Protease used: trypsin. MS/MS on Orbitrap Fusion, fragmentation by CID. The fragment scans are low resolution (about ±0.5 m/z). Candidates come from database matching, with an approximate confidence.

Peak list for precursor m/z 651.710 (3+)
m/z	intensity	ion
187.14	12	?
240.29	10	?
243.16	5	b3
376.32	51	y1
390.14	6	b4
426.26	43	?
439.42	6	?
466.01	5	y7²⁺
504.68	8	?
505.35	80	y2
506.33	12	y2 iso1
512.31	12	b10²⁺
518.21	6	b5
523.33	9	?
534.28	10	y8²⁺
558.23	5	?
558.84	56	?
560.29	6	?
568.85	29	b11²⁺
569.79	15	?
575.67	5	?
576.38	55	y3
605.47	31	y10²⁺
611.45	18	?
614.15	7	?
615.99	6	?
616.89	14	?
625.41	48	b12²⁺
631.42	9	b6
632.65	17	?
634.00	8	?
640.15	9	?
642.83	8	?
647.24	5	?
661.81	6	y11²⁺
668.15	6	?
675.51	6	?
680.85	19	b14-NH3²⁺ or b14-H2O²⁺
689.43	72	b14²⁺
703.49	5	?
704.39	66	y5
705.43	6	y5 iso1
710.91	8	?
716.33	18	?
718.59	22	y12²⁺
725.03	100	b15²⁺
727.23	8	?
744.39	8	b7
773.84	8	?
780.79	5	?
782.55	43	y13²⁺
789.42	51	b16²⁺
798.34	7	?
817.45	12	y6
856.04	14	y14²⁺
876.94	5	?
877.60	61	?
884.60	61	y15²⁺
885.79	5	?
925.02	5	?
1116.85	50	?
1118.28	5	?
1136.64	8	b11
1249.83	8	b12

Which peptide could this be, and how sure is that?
{"NAGFQLLAAHILGAAEK[TMT6plex]": "confident, 99%"}

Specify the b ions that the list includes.
b3, b4, b5, b6, b7, b10, b11, b12, b14, b15 and b16.

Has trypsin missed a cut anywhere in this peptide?
Zero.

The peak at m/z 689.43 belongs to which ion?
That peak, m/z 689.43, is b14²⁺: the first 14 residues (NAGFQLLAAHILGA), charge 2+.

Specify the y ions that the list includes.
y1, y2, y3, y5, y6, y7, y8, y10, y11, y12, y13, y14 and y15.